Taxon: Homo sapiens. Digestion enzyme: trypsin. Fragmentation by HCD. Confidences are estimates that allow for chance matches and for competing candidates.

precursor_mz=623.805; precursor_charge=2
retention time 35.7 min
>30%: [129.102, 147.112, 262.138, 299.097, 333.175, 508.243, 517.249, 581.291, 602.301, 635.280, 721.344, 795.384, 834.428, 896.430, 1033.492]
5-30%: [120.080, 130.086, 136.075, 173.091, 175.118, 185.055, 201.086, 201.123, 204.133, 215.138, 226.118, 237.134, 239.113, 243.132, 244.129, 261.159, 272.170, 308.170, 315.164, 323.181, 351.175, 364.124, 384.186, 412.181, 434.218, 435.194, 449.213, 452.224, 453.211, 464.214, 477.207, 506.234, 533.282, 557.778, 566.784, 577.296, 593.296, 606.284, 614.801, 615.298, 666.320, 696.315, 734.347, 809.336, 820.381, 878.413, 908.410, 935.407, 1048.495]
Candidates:
- [Carbamyl]-AVHTVDFTADK | 99%
PTMs: carbamylation on the N-terminus
Formula: C54H83N15O19
Calculated monoisotopic mass: 1245.5990 Da
Backbone bonds with an ion: 10 of 10
Protein's organism: Homo sapiens
Observed mass: 1245.595 Da
Stretches of unproven order: none
Peak identities:
m/z 120.080: imm(F)
m/z 129.102: y1-H2O
m/z 130.086: y1-NH3
m/z 147.112: y1
m/z 173.091: internal TA
m/z 201.123: internal TV
m/z 237.134: internal VH
m/z 239.113: internal HT
m/z 244.129: y2-H2O
m/z 262.138: y2
m/z 315.164: y3-H2O
m/z 323.181: a3
m/z 333.175: y3
m/z 351.175: b3
m/z 434.218: y4
m/z 452.224: b4
m/z 453.211: internal HTVD
m/z 508.243: y9-H2O 2+
m/z 517.249: y9 2+
m/z 533.282: b5-H2O
m/z 557.778: y10-H2O 2+
m/z 566.784: y10 2+
m/z 581.291: y5
m/z 614.801: parent-H2O 2+
m/z 615.298: parent-NH3 2+
m/z 666.320: b6
m/z 696.315: y6
m/z 795.384: y7
m/z 878.413: y8-H2O
m/z 896.430: y8
m/z 1033.492: y9
Looks chimeric with: AELDNELMEGK (2+, m/z 624.79): b2 201.086, y2 204.133, y4 464.214, y5 577.296, y7 820.381, y8 935.407, y9 1048.495